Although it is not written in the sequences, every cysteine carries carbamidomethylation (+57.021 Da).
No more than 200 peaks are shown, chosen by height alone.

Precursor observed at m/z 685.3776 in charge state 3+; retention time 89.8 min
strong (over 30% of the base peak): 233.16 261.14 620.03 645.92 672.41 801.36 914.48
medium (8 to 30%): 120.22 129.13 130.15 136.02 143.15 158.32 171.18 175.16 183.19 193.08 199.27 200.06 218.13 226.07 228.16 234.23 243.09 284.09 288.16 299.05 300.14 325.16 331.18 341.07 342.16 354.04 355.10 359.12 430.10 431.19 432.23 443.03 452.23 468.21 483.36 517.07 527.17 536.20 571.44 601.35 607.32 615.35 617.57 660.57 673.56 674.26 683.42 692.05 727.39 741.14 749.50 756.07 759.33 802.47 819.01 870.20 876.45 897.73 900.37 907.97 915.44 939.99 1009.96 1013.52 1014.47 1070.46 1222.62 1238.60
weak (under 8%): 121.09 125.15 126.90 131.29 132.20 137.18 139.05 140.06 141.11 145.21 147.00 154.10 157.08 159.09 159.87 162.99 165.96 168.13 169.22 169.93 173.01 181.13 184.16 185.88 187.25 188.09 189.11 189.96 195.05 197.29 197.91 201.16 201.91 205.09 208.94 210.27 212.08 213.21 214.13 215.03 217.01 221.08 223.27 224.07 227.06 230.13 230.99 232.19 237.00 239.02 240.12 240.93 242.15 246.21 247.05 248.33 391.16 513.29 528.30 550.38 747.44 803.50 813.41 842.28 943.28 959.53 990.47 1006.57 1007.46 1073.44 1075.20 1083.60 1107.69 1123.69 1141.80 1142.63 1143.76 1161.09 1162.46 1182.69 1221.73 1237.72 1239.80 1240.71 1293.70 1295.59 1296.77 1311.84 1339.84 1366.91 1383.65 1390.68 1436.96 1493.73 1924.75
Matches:
* FILGLGASGPQVIEGFHGVR (99%)
Chemical formula: C95H148N26O25
Theoretical neutral mass: 2053.1109 Da
Precursor mass error: +0.0 ppm
Explained intensity: 36%
Bonds covered: 13 of 19
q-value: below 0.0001
Protein: Luciferase-like oxidoreductase (MSMEI_6425, I7GFZ2)
Location: 87-106
Precursor neutral mass: 2053.111 Da
Order not shown by the fragments: F1-I2, L3-L5, A7-S8, E14-G15, G18-V19
Fragment annotation:
157.08  y1-H2O
175.16  y1
233.16  a2
243.09  b2-H2O
261.14  b2
331.18  y3
468.21  y4
571.44  y10++
601.35  b6
615.35  y5
620.03  y11++
672.41  b7 or y6
692.05  b14++ or y13++
727.39  y14++
756.07  y15++
759.33  b8
801.36  y7
802.47  y7 isotope
897.73  y18++
914.48  y8
915.44  y8 isotope
1013.52  y9
1238.60  y11
1295.59  y12

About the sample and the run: Organism: Mycolicibacterium smegmatis. Cells grown in 7H9 to OD600 0.8, lysed by lysozyme, bead-beating and sonication; proteins run briefly on SDS-PAGE, in-gel trypsin digestion; nanoLC on Orbitrap Fusion, HCD, label-free. Sample conditions: material: whole cells; medium: Middlebrook 7H9; time: mid-exponential phase (OD600 0.8); genotype: nagA deletion mutant. Protein cleavage by trypsin. These spectra were measured on Orbitrap Fusion. Expect fragment mass errors of up to 0.5 m/z.